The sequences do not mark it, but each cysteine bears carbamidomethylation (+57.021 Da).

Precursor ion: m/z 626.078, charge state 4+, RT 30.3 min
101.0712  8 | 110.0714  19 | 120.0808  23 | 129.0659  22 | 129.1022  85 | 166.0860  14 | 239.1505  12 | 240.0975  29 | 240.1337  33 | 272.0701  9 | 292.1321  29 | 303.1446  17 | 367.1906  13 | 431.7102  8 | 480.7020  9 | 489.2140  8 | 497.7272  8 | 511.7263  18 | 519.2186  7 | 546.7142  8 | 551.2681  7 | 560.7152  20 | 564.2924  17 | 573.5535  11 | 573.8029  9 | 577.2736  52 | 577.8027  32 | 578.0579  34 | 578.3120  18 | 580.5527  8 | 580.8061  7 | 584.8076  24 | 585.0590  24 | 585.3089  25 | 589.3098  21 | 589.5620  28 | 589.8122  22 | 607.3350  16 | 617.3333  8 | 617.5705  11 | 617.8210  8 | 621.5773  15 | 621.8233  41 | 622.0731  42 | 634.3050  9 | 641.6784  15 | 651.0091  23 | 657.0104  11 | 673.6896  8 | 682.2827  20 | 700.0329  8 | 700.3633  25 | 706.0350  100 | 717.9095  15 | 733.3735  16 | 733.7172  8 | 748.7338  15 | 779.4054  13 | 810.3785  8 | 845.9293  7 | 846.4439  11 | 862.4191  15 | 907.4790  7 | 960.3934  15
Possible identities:
  (+42.01)-SQKPAKEGPRLSKNQKYSEHF (very strong)
Calculated monoisotopic mass: 2500.2823 Da
Intensity explained: 34%
Bonds covered: 10 of 20
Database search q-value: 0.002
Protein match: Myelin-associated oligodendrocyte basic protein (MOBP, Q13875)
Protein positions: 2-22
Protein's organism: Homo sapiens
Neutral mass: 2500.283 Da
Marked peaks: {"imm. Q": 101.07, "imm. H": 110.07, "imm. F": 120.08, "y1": 166.09, "b2-H2O": 240.10, "y2": 303.14, "y4": 519.22, "y14^3": 564.29, "precursor-H2O^4": 621.58, "precursor-NH3^4": 621.82, "precursor-NH3^4 13C": 622.07, "y10^2": 634.31, "y17^3": 673.69, "y5": 682.28, "y18^3": 706.04, "b19^3": 733.72, "y19^3": 748.73, "b20^3": 779.41, "y6": 810.38, "y14^2": 845.93}

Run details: Sample from Homo sapiens. Sample details: material: prefrontal cortex, sarkosyl-insoluble filament extract; clinical group: FTLD-TDP type C; extract: sarkosyl-insoluble, chymotrypsin digest; fraction: 5. For digestion, chymotrypsin was used. Peptides were fragmented with HCD and the spectra were recorded on Q Exactive Plus.